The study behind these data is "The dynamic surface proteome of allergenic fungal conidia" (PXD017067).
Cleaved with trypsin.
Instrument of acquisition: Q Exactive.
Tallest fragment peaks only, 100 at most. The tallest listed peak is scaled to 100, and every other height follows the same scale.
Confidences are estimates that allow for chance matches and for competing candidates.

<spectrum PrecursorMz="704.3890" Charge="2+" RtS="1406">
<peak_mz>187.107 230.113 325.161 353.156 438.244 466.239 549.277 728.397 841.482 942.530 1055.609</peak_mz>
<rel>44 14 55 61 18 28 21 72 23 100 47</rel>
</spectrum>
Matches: {"TGGHLTIGGLGPTAR": 0.90}
Chemical formula: C60H102N20O19
Calculated mass: 1406.7630 Da
Error: +0.3 ppm
Explained intensity: 88%
Bond coverage: 4 of 14
Annotated peaks: 325.161 is a4, 353.156 is b4, 438.244 is a5, 466.239 is b5, 549.277 is b6-H2O, 728.397 is y8, 841.482 is y9, 942.530 is y10, 1055.609 is y11